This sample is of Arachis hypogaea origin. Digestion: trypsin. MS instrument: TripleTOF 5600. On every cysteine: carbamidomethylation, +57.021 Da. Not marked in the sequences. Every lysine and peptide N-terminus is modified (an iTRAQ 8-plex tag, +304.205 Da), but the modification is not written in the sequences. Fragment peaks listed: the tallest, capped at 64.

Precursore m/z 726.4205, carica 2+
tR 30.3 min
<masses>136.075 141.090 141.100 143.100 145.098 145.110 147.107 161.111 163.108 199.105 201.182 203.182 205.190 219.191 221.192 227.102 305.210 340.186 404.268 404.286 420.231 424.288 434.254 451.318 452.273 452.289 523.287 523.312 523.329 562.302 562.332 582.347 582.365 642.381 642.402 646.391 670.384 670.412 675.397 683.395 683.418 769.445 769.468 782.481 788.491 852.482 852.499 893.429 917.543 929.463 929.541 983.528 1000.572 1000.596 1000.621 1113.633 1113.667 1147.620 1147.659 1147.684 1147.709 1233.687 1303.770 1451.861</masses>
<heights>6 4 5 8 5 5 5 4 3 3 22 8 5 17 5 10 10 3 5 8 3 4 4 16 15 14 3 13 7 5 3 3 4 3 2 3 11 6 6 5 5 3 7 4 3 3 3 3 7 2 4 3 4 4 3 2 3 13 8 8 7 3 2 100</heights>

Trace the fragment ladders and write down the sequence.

With m/z 726.4205 and charge 2+, the precursor has a neutral mass of 1450.826 Da.

y ladder (C-terminus first), start = water + proton (19.018):
y1 451.318: +432.300 = K(+304.21)
y2 582.365: +131.047 = M
y3 683.395: +101.030 = T
y4 782.481: +99.086 = V
y5 929.541: +147.060 = F
y6 1000.572: +71.031 = A
Mass difference, last y ion to MH+: 451.26 = F with the terminal +304.21

b ladder, starting at 1.007 for a proton, read from the N-terminus:
b1 452.289: +451.282 = F with the terminal +304.21
b2 523.312: +71.023 = A
b3 670.384: +147.072 = F
b4 769.445: +99.061 = V
Final b -> MH+ less water: 664.38 = a stretch of undetermined residues

The matched sequence, FAFVTMK, has a theoretical mass of 1450.847 Da.

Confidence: secure, 99%
Ion assignments: y_1+ 451.318; b_1+ 452.289; b_2+ 523.312; b_3+ 670.384; intact tag 305.210; y_3+ 683.395; y_5+ 929.541; y_6+ 1000.572; y_4+ 782.481; a_1+ 424.288; y_2+ 582.365; b_6-H2O+ 983.528; b_4+ 769.445; b_5-H2O+ 852.499; a_3+ 642.402